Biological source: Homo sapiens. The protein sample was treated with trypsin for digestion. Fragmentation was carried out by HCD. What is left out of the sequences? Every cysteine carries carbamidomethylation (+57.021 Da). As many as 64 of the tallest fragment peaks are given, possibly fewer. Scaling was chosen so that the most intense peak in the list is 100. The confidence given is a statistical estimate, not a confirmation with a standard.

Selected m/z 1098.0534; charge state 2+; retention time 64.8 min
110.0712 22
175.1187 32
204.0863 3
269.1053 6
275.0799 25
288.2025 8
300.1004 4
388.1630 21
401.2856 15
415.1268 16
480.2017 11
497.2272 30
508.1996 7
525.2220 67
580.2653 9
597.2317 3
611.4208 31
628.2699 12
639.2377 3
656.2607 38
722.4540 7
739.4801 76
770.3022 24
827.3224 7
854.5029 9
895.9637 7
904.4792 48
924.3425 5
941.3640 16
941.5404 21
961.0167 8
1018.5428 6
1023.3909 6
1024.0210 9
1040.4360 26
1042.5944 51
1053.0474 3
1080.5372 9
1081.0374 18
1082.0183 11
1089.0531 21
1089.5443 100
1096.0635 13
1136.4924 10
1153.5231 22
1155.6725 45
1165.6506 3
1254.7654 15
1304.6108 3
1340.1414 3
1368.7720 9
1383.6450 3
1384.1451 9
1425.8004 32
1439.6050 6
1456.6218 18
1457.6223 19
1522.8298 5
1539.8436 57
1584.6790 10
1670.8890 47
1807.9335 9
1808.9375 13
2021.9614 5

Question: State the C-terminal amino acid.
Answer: Arginine (R)

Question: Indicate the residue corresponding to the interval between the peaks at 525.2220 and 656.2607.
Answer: The two peaks differ by 131.0387; this matches methionine (M), residue mass 131.0405.

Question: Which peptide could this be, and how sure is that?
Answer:
1. CNLHMNGNVITSDQPILLR, 99%

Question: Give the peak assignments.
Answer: y1 at 175.1187, y2 at 288.2025, y3 at 401.2856, y5 at 611.4208, y6 at 739.4801, y7 at 854.5029, y8 at 941.5404, y9 at 1042.5944, y10 at 1155.6725, y12 at 1368.7720, y13 at 1425.8004, y14 at 1539.8436, y15 at 1670.8890, y16 at 1807.9335, y16(2+) at 904.4792, y17(2+) at 961.0167, b2 at 275.0799, b3 at 388.1630, b4 at 525.2220, b5 at 656.2607, b6 at 770.3022, b7 at 827.3224, b8 at 941.3640, b9 at 1040.4360, b10 at 1153.5231, b13 at 1456.6218, b14 at 1584.6790, y6-17 at 722.4540, y14-17 at 1522.8298, y16-17(2+) at 895.9637, b4-17 at 508.1996, b5-17 at 639.2377, b8-17 at 924.3425, b10-17 at 1136.4924, b13-17 at 1439.6050, a4 at 497.2272, a5 at 628.2699, parent-18(2+) at 1089.0531, parent-17(2+) at 1089.5443, int HM at 269.1053, immonium H at 110.0712, b13+i at 1457.6223, y16+i at 1808.9375

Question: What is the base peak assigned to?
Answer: Peak m/z 1089.5443 -> parent-17(2+): the whole peptide after loss of ammonia.

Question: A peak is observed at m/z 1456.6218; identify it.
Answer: Assignment for m/z 1456.6218: b13, i.e. the first 13 residues (CNLHMNGNVITSD), charge 1+.

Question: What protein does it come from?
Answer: Polymerase delta-interacting protein 3 (POLDIP3, Q9BY77), residues 346 to 364.

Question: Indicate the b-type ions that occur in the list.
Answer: b2, b3, b4, b5, b6, b7, b8, b9, b10, b13 and b14.